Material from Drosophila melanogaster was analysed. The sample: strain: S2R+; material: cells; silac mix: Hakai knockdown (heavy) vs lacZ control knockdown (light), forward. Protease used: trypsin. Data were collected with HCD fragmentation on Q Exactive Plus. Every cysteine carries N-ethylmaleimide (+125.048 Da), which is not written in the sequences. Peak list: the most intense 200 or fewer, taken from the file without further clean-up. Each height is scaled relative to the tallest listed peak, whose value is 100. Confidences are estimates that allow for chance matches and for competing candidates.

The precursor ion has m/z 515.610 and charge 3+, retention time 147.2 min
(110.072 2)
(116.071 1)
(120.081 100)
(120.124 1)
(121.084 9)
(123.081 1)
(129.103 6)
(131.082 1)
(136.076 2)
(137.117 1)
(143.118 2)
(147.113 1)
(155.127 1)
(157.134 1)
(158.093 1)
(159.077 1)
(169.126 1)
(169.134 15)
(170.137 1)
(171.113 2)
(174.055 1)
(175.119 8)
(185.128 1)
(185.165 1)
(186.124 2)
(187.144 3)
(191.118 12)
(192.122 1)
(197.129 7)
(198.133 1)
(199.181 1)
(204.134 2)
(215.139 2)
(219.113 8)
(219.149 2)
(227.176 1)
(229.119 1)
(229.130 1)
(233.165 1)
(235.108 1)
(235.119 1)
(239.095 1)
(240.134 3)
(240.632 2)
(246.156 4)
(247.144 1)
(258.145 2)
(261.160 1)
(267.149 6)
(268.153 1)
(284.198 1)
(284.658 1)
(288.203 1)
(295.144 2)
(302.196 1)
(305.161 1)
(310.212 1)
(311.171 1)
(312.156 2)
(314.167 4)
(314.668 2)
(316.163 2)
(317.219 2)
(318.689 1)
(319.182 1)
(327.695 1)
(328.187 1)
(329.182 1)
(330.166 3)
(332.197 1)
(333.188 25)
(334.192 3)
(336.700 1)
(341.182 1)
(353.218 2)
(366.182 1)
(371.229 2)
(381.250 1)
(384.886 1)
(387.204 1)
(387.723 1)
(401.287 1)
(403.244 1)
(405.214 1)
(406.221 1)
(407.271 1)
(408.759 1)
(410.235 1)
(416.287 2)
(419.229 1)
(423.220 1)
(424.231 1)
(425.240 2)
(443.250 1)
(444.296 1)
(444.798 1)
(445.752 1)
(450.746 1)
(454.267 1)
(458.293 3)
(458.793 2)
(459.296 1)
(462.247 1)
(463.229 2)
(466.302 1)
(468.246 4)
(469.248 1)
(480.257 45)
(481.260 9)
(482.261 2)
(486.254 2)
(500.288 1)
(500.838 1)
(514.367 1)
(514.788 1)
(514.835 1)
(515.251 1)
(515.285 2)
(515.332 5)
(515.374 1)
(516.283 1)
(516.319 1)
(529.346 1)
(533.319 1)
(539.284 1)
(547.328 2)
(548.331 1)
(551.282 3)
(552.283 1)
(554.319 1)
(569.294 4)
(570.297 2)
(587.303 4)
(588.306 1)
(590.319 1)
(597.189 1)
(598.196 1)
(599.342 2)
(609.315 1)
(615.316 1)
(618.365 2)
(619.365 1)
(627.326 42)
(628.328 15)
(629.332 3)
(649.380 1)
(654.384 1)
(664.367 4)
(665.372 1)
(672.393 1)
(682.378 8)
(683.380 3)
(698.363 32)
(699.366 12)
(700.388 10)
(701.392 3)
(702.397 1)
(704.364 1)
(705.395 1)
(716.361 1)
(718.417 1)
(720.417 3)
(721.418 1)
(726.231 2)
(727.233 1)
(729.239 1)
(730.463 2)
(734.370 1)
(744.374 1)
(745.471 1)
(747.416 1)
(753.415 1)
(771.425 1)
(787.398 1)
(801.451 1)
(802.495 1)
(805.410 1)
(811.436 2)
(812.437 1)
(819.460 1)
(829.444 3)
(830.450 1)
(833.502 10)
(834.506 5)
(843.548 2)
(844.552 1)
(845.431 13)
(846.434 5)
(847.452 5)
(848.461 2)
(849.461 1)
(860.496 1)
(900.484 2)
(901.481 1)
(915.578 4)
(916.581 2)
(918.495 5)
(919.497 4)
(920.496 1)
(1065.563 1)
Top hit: EKLDTLFAFFSAR
Est. probability: 0.99
Elemental formula: C73H109N17O20
Intensity explained: 73%
Bonds covered: 11 of 12
From protein: RE07815p (Ugt317A1, Q9W228)
Protein positions: 316-328
Protein's organism: Drosophila melanogaster
Order not fixed by the main ion series: E1-K2
Ion assignments: 175.119 = y1+, 246.156 = y2+, 333.188 = y3+, 480.257 = y4+, 240.632 = y4++, 627.326 = y5+, 314.167 = y5++, 698.363 = y6+, 845.431 = y7+, 423.220 = y7++, 258.145 = b2+, 371.229 = b3+, 486.254 = b4+, 587.303 = b5+, 700.388 = b6+, 847.452 = b7+, 424.231 = b7++, 918.495 = b8+, 1065.563 = b9+, 158.093 = y1-NH3+, 229.130 = y2-NH3+, 316.163 = y3-NH3+, 462.247 = y4-H2O+, 463.229 = y4-NH3+, 609.315 = y5-H2O+, 305.161 = y5-H2O++, 240.134 = b2-H2O+, 353.218 = b3-H2O+, 468.246 = b4-H2O+, 235.119 = b4-NH3++, 569.294 = b5-H2O+, 682.378 = b6-H2O+, 829.444 = b7-H2O+, 900.484 = b8-H2O+, 450.746 = b8-H2O++, 672.393 = a6+, 819.460 = a7+, 131.082 = int. SA-CO, 159.077 = int. SA, 187.144 = int. TL-CO, 191.118 = int. FA-CO, 197.129 = int. TL-H2O, 215.139 = int. TL, 219.113 = int. FA, 229.119 = int. LD, 233.165 = int. LF-CO, 235.108 = int. FS, 261.160 = int. LF, 267.149 = int. FF-CO, 295.144 = int. FF, 312.156 = int. LDT-H2O, 330.166 = int. LDT, 332.197 = int. LFA, 366.182 = int. FAF, 443.250 = int. LDTL, 120.081 = imm F, 121.084 = imm F 13C, 192.122 = int. FA-CO 13C, 198.133 = int. TL-H2O 13C, 268.153 = int. FF-CO 13C, 314.668 = y5++ 13C, 334.192 = y3+ 13C, 469.248 = b4-H2O+ 13C, 481.260 = y4+ 13C, 482.261 = y4+ 13C2, 570.297 = b5-H2O+ 13C, 588.306 = b5+ 13C, 628.328 = y5+ 13C, 629.332 = y5+ 13C2, 683.380 = b6-H2O+ 13C, 699.366 = y6+ 13C, 701.392 = b6+ 13C, 702.397 = b6+ 13C2, 830.450 = b7-H2O+ 13C, 846.434 = y7+ 13C, 848.461 = b7+ 13C, 849.461 = b7+ 13C2, 901.481 = b8-H2O+ 13C, 919.497 = b8+ 13C, 920.496 = b8+ 13C2